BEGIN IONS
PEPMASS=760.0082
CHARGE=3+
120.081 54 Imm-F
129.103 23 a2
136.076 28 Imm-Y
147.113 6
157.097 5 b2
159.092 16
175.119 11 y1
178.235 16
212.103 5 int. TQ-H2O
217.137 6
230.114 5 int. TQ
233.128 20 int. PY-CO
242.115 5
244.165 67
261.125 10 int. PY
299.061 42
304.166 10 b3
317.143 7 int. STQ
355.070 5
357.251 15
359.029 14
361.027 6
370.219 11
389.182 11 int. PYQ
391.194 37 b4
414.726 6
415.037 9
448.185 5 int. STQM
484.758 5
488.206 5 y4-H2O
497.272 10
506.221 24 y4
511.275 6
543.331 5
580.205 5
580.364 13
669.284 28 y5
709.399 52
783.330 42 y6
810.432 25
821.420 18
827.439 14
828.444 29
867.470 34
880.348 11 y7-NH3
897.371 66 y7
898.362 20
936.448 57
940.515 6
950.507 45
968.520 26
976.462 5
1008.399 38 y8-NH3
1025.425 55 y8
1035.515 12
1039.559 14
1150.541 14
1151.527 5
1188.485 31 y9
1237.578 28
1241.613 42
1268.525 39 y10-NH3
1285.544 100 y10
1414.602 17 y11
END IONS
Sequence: GVFSTQMIEPYQNNYDSER
Probability: 0.99
Molecular formula: C98H144N26O35S; Theoretical neutral mass: 2277.0008 Da; Mass error: +0.9 ppm; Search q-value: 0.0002; Protein match: Caspase Dronc (LOC113504482, A0A2H4WW93); Order taken from the database: G1-V2, T5-I8, D16-E18

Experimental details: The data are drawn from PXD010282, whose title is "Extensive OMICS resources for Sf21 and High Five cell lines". Species in the dataset: Spodoptera frugiperda and Trichoplusia ni. Conditions of this sample: strain: High Five; material: cells; extract: tryptic peptides, high pH reversed-phase prefractionated; method: MaxQuant Andromeda peak list, HCD FTMS. Enzyme: trypsin. Where isotope peaks gave a fragment's charge, it was converted to its singly charged m/z.